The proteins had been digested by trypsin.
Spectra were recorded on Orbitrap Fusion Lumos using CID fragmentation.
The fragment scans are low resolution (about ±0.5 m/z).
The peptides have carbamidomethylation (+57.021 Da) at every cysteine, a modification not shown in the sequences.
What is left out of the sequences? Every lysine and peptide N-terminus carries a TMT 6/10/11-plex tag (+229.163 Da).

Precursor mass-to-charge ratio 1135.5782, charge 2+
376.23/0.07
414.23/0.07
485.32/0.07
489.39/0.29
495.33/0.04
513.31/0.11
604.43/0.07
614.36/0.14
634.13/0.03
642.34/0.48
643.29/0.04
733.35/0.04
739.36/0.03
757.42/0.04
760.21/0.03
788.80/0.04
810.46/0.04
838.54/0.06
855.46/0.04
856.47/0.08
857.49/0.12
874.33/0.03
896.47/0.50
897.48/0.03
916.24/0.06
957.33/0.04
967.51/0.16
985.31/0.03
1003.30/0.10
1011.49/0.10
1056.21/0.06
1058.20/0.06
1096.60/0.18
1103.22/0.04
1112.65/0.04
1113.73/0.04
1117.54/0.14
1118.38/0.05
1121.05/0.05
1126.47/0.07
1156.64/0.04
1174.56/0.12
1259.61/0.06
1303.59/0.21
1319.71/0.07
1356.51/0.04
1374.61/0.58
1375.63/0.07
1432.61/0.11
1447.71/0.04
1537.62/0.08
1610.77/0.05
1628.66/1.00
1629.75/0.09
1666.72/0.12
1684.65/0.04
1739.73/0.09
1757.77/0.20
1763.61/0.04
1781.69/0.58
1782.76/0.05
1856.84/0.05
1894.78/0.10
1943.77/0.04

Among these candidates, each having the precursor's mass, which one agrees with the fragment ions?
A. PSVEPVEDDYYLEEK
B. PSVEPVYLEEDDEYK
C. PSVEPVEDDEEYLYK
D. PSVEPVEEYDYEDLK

Choice D, PSVEPVEEYDYEDLK. Counting the matched b and y ions gives 15 for A, 13 for B, 14 for C and 26 for D.

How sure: 99%
Annotation: 376.23 = y1 | 489.39 = y2 | 604.43 = y3 | 733.35 = y4 | 896.47 = y5 | 1011.49 = y6 | 1174.56 = y7 | 1303.59 = y8 | 1432.61 = y9 | 1628.66 = y11 | 1757.77 = y12 | 1856.84 = y13 | 1943.77 = y14 | 414.23 = b2 | 513.31 = b3 | 642.34 = b4 | 739.36 = b5 | 838.54 = b6 | 967.51 = b7 | 1096.60 = b8 | 1259.61 = b9 | 1374.61 = b10 | 1537.62 = b11 | 1666.72 = b12 | 1781.69 = b13 | 1894.78 = b14 | 1156.64 = y7-H2O | 757.42 = y10-H2O++ | 1610.77 = y11-H2O | 1739.73 = y12-H2O | 495.33 = b3-H2O | 1356.51 = b10-H2O | 1763.61 = b13-H2O | 485.32 = a3 | 614.36 = a4 | 810.46 = a6 | 1126.47 = parent-H2O++ | 643.29 = b4 iso1 | 897.48 = y5 iso1 | 1375.63 = b10 iso1 | 1629.75 = y11 iso1 | 1782.76 = b13 iso1